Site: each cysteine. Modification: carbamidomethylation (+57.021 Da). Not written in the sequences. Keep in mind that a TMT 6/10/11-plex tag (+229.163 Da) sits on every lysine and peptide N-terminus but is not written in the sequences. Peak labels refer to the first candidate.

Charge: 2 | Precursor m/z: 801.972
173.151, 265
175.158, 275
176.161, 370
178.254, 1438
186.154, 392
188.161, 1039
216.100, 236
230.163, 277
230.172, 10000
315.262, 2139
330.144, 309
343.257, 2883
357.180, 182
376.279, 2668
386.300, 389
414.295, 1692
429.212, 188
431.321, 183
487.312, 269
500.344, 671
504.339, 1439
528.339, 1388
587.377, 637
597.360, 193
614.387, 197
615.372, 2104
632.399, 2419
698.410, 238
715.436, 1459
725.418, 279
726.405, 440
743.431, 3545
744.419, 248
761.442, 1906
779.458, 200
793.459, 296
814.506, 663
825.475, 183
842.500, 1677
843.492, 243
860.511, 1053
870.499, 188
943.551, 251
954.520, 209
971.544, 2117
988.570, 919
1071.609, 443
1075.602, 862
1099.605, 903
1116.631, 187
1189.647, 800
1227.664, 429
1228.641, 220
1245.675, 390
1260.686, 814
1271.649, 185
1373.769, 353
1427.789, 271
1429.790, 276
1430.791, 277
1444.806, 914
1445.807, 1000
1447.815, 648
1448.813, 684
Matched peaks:
376.28	y1 +K
504.34	y2 +Q
632.40	y3 +Q
761.44	y4 +E
860.51	y5 +V
988.57	y6 +Q
1075.60	y7 +S
1189.65	y8 +N
1260.69	y9 +A
343.26	b1 +L
414.30	b2 +A
528.34	b3 +N
615.37	b4 +S
743.43	b5 +Q
842.50	b6 +V
971.54	b7 +E
1099.61	b8 +Q
1227.66	b9 +Q
487.31	y2-NH3
614.39	y3-H2O
744.42	y4-NH3
843.49	y5-NH3
597.36	b4-H2O
725.42	b5-H2O
726.41	b5-NH3
825.48	b6-NH3
954.52	b7-NH3
315.26	a1
386.30	a2
500.34	a3
587.38	a4
715.44	a5
814.51	a6
943.55	a7
1071.61	a8
793.46	p-NH3 2+
216.10	internal SQ
330.14	internal NSQ
357.18	internal QVE
429.21	internal NSQV
230.17	intact tag
Best match: LANSQVEQQK
Certainty: 0.99
Modified residues: only the fixed ones
Matched intensity: 83%
Backbone bonds with an ion: 9 of 9
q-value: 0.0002
Protein match: Chromosome segregation ATPase-like protein (Dhaf_2035, B8FRF7)
Residues: 802-811
Neutral mass: 1601.929 Da
Stretches of unproven order: none

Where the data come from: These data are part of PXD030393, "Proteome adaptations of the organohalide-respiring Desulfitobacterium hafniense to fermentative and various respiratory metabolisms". The material is from Desulfitobacterium hafniense DCB-2. Experimental condition: strain: DCB-2; material: cells; extract: OFF-Gel peptide fraction; fraction: 07. Protein cleavage by trypsin. Precursors were fragmented using HCD; instrument: Orbitrap Fusion Lumos.